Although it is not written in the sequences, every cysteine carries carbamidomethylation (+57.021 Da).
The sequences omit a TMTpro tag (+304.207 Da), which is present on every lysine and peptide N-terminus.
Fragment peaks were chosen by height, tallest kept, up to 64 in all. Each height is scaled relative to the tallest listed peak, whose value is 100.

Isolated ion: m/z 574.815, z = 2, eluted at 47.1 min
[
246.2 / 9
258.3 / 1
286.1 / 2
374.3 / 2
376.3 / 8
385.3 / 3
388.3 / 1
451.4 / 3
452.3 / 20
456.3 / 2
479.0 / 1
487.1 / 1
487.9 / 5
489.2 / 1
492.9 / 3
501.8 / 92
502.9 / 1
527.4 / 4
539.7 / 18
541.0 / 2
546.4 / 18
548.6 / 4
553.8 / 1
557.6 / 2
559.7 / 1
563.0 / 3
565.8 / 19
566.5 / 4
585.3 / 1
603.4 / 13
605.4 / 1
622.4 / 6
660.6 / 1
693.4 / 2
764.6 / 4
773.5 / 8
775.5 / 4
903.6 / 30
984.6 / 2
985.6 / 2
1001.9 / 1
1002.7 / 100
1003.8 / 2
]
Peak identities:
246.2	y2+
374.3	y3+
376.3	b1+
546.4	b3+ or y5+
565.8	parent-H2O++
603.4	y6+
773.5	y8+
775.5	b6+
903.6	b7+
1002.7	b8+
1003.8	b8+ isotope
Match: AGIGGDQVQ (0.99)
Calculated monoisotopic mass: 1147.6158 Da
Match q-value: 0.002
Observed mass: 1147.615 Da
Specificity: one end was not made by the enzyme
Order taken from the database: G2-I3, G4-D6

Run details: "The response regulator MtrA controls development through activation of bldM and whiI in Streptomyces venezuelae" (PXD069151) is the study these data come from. Sample origin: Streptomyces venezuelae. The study asks how the response regulator MtrA controls development in Streptomyces venezuelae, whose deletion mutant is bald on R2YE but sporulates on MYM agar. Wild-type and mtrA deletion strains were grown on MYM or R2YE (without glucose) agar and compared by TMT-multiplexed proteomics. Recorded for this sample: strain: NRRL B-65442; material: mycelium from agar colonies; time: 5 days; mixed channels: wild type and mtrA deletion, each on MYM agar and R2YE agar; genome: NZ_CP018074.1. The protease used was trypsin. Setup: Orbitrap Eclipse, CID. Fragment tolerance: 0.5 m/z.